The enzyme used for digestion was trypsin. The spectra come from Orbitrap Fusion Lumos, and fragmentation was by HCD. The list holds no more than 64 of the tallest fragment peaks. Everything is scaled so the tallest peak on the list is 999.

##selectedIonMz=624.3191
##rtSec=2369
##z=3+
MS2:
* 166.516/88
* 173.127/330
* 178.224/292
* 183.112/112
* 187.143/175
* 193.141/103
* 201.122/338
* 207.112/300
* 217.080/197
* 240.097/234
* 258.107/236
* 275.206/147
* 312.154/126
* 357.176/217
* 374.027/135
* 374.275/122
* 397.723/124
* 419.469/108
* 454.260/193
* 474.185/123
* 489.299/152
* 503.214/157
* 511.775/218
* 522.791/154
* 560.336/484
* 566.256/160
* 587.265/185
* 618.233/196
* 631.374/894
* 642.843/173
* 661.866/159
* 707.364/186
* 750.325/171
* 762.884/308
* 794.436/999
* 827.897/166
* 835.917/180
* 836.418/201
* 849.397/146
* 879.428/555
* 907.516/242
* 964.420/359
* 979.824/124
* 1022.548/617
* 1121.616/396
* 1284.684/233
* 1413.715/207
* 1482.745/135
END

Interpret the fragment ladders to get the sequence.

Precursor m/z 624.3191 at 3+ works out to 1869.935 Da neutral mass.

Start at 19.018 (water plus a proton) and follow the y series from the C-terminus:
y2 275.206: +256.188 = a gap consistent with K + K
y3 374.275: +99.069 = V
y4 489.299: +115.024 = D
y5 560.336: +71.037 = A
y6 631.374: +71.038 = A
y7 794.436: +163.062 = Y
y8 907.516: +113.080 = L/I
y9 1022.548: +115.032 = D
y10 1121.616: +99.068 = V
y11 1284.684: +163.068 = Y
y12 1413.715: +129.031 = E
From the last y ion to the whole peptide (MH+): 457.23 = an unresolved gap

b ions read from the N-terminal end; the starting point is a proton (1.007):
b2 201.122: +200.115 = a gap consistent with L/I + S, or T + V
b(n) 587.265: +386.143 = an unresolved gap
b(n) 750.325: +163.060 = Y
b(n) 849.397: +99.072 = V
b(n) 964.420: +115.023 = D

The complement of y 1413.715 lies 257.11 from b 201.122: a gap consistent with A + W, or E + Q

Together the steps give [200.115][257.11]EYVDLYAADV[256.188], with each open stretch written as its mass. L is written for L/I.

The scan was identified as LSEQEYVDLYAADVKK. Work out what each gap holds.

LS weighs 200.116, for the gap of 200.115.
EQ weighs 257.101, for the gap of 257.11.
KK weighs 256.190, for the gap of 256.188.
Calculated mass 1869.936 Da; observed 1869.935 Da.

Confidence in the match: confident
Peaks accounted for: y7 (794.436) | y6 (631.374) | y9 (1022.548) | y15(2+) (879.428) | y5 (560.336) | y10 (1121.616) | b8 (964.420) | b2 (201.122) | a2 (173.127) | y13-NH3(2+) (762.884) | y8 (907.516) | int. EQ (258.107) | int. EQ-H2O (240.097) | y11 (1284.684) | y9(2+) (511.775) | int. AADV (357.176) | y12 (1413.715) | y14(2+)+i (836.418) | int. SE (217.080) | y8(2+) (454.260) | y12(2+) (707.364) | b5 (587.265) | y14(2+) (835.917) | y11(2+) (642.843) | b6 (750.325) | y4 (489.299) | y2 (275.206) | b7 (849.397) | b3-H2O (312.154) | y7(2+) (397.723) | y3 (374.275) | b2-H2O (183.112)